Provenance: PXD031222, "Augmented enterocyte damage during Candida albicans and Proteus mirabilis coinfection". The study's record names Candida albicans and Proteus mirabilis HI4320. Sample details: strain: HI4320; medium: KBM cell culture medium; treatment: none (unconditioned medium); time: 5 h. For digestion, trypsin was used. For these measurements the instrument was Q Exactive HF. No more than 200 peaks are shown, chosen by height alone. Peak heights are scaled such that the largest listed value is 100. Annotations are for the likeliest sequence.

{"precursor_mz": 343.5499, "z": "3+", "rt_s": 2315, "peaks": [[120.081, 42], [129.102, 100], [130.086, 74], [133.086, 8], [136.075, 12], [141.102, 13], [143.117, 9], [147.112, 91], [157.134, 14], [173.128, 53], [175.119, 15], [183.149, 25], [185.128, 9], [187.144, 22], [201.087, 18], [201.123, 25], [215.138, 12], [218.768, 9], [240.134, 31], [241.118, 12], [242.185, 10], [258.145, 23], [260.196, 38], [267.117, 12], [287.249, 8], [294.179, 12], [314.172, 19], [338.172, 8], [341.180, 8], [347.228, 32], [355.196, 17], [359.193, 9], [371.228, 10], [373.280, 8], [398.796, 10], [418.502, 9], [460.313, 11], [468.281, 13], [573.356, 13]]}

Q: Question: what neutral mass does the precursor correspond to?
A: (m/z − 1.00728) × 3 = 1027.628 Da.

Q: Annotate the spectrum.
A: 129.102 y(1)-H2O, 130.086 y(1)-NH3, 147.112 y(1), 173.128 int IS-CO, 187.144 int LT-CO, 201.123 int IS, 215.138 int LT, 240.134 b(2)-H2O, 241.118 b(2)-NH3, 242.185 y(2)-H2O, 258.145 b(2), 260.196 y(2), 338.172 b(3)-NH3, 347.228 y(3), 355.196 b(3), 460.313 y(4), 468.281 b(4)

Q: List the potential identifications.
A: KEPLTISLK - high, 99%